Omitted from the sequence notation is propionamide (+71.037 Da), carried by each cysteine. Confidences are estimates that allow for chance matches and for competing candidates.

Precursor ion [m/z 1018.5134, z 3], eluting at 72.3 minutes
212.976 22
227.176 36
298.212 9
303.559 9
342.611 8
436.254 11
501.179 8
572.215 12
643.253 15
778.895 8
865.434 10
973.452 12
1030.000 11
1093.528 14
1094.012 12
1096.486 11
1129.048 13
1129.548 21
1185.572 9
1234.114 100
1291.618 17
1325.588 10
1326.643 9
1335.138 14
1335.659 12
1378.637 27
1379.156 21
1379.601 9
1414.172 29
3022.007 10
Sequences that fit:
  LLASSDPLAQISEDRPYAELWMGTHPR, 90%
Mods: none; Molecular formula: C135H209N37O42S; Calculated monoisotopic mass: 3052.5077 Da; Protein match: Mannose-6-phosphate isomerase (MPI, Q3SZI0); Position in protein: 30-56; Observed mass: 3052.518 Da
Interpreted peaks: y21++ = 1234.114 | b2 = 227.176 | y25++ = 1414.172 | y24++ = 1378.637 | y19++ iso1 = 1129.548 | y22++ = 1291.618 | y23++ = 1335.138 | y18++ = 1093.528 | y19++ = 1129.048 | b3 = 298.212 | y23-NH3++ = 1326.643 | y20++ = 1185.572

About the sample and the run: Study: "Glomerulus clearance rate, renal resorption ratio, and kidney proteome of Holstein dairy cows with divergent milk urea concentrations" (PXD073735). The sample analysed here came from Bos taurus. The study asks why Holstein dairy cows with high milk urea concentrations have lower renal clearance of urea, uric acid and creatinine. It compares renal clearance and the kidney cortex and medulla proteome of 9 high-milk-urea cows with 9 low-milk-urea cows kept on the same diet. Conditions of this sample: strain: German Holstein; material: kidney cortex and medulla; medium: total mixed ration, 15% crude protein. The sample was digested using trypsin. The instrument used was Q Exactive HF.